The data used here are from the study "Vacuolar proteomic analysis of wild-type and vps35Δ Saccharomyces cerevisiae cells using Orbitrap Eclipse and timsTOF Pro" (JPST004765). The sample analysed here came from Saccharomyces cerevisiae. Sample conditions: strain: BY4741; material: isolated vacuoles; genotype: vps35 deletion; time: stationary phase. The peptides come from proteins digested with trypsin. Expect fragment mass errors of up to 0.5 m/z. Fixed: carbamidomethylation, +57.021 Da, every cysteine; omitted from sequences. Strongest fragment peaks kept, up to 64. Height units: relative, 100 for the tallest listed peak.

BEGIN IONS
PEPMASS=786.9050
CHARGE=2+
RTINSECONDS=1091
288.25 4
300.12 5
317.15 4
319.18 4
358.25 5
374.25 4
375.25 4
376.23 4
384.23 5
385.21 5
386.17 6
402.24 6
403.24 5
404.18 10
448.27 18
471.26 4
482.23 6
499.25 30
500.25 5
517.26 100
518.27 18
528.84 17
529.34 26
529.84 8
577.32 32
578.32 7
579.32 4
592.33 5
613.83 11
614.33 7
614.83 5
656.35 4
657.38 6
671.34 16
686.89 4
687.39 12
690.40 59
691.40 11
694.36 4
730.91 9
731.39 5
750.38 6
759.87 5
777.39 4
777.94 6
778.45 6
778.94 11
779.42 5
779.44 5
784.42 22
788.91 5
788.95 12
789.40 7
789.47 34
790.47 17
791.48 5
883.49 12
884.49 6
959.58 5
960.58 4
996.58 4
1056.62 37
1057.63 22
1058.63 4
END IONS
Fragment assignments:
288.25 y2
448.27 y3
577.32 y4
690.40 y5
789.47 y6
959.58 y8
1056.62 y9
528.84 y9^2+
686.89 y12^2+
402.24 b4
517.26 b5
614.33 b6
671.34 b7
784.42 b8
883.49 b9
996.58 b10
384.23 b4-18
499.25 b5-18
374.25 a4
777.94 parent-18^2+
518.27 b5 M+1
578.32 y4 M+1
691.40 y5 M+1
790.47 y6 M+1
1057.63 y9 M+1
Peptide candidates:
- LSNSDPGLVIECIR: 0.99
Modifications: only the fixed ones
Precursor error: -1.5 ppm
Intensity explained: 66%
Backbone bonds with an ion: 10 of 13
Protein: Nitrogen permease regulator 2 (NPR2, P39923)
Protein's organism: Saccharomyces cerevisiae
Observed mass: 1571.795 Da
Order not fixed by the main ion series: L1-S2, N3-S4, I13-R14